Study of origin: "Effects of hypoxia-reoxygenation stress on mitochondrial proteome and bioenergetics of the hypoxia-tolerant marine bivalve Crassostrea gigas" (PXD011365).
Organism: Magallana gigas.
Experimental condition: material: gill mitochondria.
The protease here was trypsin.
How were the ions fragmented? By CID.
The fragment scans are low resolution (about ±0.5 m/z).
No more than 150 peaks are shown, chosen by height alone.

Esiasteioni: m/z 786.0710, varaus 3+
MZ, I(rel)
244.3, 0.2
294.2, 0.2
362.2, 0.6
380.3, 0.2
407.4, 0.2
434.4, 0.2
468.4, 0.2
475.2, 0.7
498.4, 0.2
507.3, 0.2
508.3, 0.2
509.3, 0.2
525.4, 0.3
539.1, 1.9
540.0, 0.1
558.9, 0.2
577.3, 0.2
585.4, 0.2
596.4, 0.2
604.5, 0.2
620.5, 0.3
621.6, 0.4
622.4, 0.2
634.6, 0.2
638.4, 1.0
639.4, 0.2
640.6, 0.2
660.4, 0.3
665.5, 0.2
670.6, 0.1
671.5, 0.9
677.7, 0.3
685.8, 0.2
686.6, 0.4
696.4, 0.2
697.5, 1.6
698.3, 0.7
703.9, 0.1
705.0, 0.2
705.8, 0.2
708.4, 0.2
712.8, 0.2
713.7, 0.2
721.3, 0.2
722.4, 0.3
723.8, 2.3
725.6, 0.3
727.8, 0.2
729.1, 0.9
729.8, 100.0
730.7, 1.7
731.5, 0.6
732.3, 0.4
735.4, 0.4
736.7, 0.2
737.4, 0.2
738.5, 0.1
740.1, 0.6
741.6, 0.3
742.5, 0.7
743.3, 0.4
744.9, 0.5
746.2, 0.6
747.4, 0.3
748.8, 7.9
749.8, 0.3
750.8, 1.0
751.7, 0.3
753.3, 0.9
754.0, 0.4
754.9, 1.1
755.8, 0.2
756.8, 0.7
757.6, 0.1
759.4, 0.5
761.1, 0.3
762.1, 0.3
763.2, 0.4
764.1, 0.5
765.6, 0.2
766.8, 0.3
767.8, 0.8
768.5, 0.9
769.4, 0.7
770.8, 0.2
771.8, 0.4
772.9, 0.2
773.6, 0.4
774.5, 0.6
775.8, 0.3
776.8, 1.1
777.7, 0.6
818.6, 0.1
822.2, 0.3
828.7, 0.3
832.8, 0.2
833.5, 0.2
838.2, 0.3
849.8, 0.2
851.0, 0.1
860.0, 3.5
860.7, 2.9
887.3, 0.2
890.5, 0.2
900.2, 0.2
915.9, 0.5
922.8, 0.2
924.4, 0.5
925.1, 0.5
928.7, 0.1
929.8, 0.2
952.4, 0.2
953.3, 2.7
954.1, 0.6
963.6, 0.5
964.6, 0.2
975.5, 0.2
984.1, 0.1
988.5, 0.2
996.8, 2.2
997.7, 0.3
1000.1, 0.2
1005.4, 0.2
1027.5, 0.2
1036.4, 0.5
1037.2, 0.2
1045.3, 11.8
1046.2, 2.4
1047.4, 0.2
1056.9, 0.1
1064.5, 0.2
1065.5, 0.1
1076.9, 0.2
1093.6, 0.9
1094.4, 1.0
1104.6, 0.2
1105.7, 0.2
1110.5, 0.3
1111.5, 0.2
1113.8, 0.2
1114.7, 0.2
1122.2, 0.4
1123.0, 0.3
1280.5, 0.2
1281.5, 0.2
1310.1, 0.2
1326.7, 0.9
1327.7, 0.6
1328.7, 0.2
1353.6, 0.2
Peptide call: IGPPSGEPIDTTDSGVKAYGPGLK
Posterior probability: 0.90
Modified residues: none; Mass error: -2.0 ppm; Matched intensity: 68%; From protein: Filamin-C (CGI_10003521, K1PW06); Position in protein: 1501-1524; Protein's organism: Magallana gigas; Precursor neutral mass: 2355.191 Da; Order not shown by the fragments: G6-E7, P8-K24
Fragment ions: 729.8 is y22+++; 748.8 is y23+++; 860.0 is y17++; 953.3 is y19++; 996.8 is y20++; 1045.3 is y21++